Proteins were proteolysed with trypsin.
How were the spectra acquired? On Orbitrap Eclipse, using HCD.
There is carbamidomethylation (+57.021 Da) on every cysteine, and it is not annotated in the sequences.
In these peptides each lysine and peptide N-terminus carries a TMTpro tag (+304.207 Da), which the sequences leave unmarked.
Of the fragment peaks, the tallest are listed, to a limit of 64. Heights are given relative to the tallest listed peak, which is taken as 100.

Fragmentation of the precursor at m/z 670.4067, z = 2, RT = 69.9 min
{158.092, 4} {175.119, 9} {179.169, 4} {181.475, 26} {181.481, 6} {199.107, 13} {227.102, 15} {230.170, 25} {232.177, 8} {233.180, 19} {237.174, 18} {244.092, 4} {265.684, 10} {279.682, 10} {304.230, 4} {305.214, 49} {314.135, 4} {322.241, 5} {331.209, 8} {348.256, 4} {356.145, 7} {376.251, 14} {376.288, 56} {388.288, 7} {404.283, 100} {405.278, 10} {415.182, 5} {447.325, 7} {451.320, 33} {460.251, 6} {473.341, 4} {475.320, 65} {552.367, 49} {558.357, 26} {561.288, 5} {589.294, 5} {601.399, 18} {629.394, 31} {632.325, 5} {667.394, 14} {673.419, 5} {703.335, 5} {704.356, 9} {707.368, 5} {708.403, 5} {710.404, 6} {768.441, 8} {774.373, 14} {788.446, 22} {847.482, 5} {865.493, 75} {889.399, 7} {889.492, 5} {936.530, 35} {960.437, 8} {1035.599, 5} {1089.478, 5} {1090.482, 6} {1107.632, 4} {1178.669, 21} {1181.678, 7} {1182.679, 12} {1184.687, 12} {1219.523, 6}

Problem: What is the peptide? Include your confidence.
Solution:
1) VAPTDTK, 99%

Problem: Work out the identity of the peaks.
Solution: 199.11 (internal PT); 305.21 (whole tag); 314.14 (internal PTD); 376.29 (a1+); 404.28 (b1+); 415.18 (internal PTDT); 447.33 (a2+); 451.32 (y1+); 460.25 (y6-NH3++); 475.32 (b2+); 552.37 (y2+); 667.39 (y3+); 673.42 (b4+); 768.44 (y4+); 788.45 (b5+); 847.48 (y5-H2O+); 865.49 (y5+); 889.49 (b6+); 936.53 (y6+)

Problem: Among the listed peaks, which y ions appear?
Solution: y1, y2, y3, y4, y5 and y6.

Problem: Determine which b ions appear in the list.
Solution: b1, b2, b4, b5 and b6.